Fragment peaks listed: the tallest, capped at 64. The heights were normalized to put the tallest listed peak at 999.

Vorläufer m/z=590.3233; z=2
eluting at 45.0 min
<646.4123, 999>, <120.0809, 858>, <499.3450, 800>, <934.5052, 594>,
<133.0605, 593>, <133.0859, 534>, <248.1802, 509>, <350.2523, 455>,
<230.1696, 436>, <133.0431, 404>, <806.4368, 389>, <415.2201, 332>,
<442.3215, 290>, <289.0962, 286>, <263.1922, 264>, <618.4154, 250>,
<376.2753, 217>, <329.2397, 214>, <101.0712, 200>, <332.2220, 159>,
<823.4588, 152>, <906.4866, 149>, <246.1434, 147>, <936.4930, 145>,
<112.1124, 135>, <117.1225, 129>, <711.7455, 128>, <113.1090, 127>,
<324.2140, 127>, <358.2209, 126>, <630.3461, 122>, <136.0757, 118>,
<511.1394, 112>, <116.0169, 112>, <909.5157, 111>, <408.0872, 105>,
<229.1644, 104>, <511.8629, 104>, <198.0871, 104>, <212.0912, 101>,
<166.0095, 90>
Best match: (+229.16)-VLGFC(+57.02)QLN
Certainty: 99%
Lower-ranked matches: n/a
Mods: a TMT 6/10/11-plex tag on the N-terminus and carbamidomethylation on C5 | Precursor mass error: -0.0 ppm | Intensity explained: 57% | Bonds covered: 7 of 7 | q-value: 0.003 | Source protein: Sodium/potassium-transporting ATPase subunit alpha-2 (Atp1a2, Q6PIE5) | Position in protein: 549-556 | Species: Mus musculus | Measured neutral mass: 1178.632 Da | Specificity: one end was not made by the enzyme | Order not shown by the fragments: none
Labelled peaks:
133.0605,y1 +N
246.1434,y2 +L
329.2397,b1 +(+229.16)-V
442.3215,b2 +L
499.3450,b3 +G
646.4123,b4 +F
806.4368,b5 +C(+57.02)
934.5052,b6 +Q
618.4154,a4
289.0962,internal C(+57.02)Q
101.0712,immonium Q
120.0809,immonium F
133.0431,immonium C(cam)
230.1696,whole tag

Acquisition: The material is from Mus musculus. Sample conditions: material: brain; tmt mix: wobbler and wild type; fraction: 5. Peptides were generated by digestion with trypsin. Mass spectrometer used: Q Exactive.